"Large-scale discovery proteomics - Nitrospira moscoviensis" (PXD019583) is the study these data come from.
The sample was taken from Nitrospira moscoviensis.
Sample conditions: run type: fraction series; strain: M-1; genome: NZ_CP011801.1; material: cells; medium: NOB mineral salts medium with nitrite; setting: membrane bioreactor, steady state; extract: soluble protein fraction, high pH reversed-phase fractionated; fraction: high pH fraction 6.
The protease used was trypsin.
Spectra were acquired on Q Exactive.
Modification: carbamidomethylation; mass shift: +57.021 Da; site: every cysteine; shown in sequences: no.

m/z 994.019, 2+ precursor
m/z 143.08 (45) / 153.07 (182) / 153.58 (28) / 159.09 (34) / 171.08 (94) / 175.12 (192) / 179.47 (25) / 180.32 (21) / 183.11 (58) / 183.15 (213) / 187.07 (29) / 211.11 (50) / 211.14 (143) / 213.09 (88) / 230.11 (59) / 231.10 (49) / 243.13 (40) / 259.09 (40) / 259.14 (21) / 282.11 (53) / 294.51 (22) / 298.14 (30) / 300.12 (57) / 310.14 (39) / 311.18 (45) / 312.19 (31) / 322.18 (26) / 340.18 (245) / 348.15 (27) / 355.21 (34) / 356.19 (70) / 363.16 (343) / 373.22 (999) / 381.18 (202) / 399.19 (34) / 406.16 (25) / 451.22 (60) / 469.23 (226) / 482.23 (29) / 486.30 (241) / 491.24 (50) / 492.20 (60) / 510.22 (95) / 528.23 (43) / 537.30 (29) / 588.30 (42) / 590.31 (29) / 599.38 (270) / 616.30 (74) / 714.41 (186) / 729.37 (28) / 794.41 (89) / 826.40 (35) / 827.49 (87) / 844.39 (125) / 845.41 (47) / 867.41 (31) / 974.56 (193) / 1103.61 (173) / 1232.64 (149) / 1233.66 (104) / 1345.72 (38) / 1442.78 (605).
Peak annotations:
- y1 +R, 175.12
- y3 +PT, 373.22
- y4 +L, 486.30
- y5 +L, 599.38
- y6 +D, 714.41
- y7 +L, 827.49
- y8 +F, 974.56
- y9 +E, 1103.61
- y10 +E, 1232.64
- y11 +L, 1345.72
- y12 +P, 1442.78
- y2-NH3, 259.14
- y3-H2O, 355.21
- y3-NH3, 356.19
- b2-NH3, 211.11
- b3-NH3, 298.14
- b4-NH3, 399.19
- b5-NH3, 528.23
- b8-NH3, 867.41
- int PL-CO, 183.15
- int PL, 211.14
- int TE-H2O, 213.09
- int TE, 231.10
- int LE, 243.13
- int EE, 259.09
- int LPT, 312.19
- int EPL, 340.18
- int EEF, 406.16
- int EPLE, 469.23
- int PLEEF, 616.30
Best match: QVSTEPLEEFLDLLPTR
Conf.: near certain
Other candidates: n/a
Source protein: HD/PDEase domain-containing protein (NITMOv2_3545, A0A0K2GH56) | Protein positions: 420-436 | Organism: Nitrospira moscoviensis | Precursor neutral mass: 1986.023 Da | Stretches of unproven order: Q1-E5, P15-T16